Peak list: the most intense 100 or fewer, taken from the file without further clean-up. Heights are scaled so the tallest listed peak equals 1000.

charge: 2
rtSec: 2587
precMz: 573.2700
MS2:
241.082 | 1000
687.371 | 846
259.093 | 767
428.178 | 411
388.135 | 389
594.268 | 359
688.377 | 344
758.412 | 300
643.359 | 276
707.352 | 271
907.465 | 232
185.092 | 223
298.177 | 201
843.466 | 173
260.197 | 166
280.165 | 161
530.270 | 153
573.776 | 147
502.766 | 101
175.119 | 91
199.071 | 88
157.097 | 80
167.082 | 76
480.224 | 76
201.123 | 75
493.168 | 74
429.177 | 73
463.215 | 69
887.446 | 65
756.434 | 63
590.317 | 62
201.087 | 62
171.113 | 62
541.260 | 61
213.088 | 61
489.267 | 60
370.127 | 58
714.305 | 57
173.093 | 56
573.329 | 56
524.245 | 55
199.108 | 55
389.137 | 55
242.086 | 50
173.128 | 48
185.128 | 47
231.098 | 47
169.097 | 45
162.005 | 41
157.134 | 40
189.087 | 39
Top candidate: (+42.01)-SEEAPTNDLK - 0.99
Modifications: acetylation on the N-terminus
Molecular formula: C47H76N12O21
Monoisotopic mass: 1144.5248 Da
Precursor error: +0.6 ppm
Share of listed intensity explained: 59%
Bonds covered: 6 of 9
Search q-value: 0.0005
Source protein: Small nuclear ribonucleoprotein Sm D2 (THAPSDRAFT_37430, B8CCM0)
Location: 2-11
Precursor neutral mass: 1144.525 Da
Stretches of unproven order: S1-E2, N7-D8, L9-K10
Marked peaks:
169.097 internal AP
171.113 internal PT-28
173.093 internal EA-28
199.108 internal PT
201.087 internal EA
231.098 a2
241.082 b2-18
242.086 b2-18 iso1
259.093 b2
260.197 y2
370.127 b3-18
388.135 b3
389.137 b3 iso1
428.178 internal PTND
489.267 y4
541.260 internal PTNDL
590.317 y5
687.371 y6
688.377 y6 iso1
758.412 y7
887.446 y8

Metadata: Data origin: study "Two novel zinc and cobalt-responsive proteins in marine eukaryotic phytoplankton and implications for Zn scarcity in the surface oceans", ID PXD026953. The study asks how marine diatoms respond at the proteome level to scarce zinc and cobalt, and identifies two Zn/Co responsive proteins (ZCRP-A and ZCRP-B). In this dataset, Thalassiosira pseudonana cultures grown with added zinc (no cobalt) or with a range of added cobalt (no zinc) were analysed by label-free global proteomics. Experimental condition: organism: Thalassiosira pseudonana; strain: CCMP1335; material: whole cells; treatment: cobalt added (no zinc); time: log phase; medium: EDTA-buffered trace metal seawater medium. Proteolysis was carried out with trypsin. The instrument used was Q Exactive.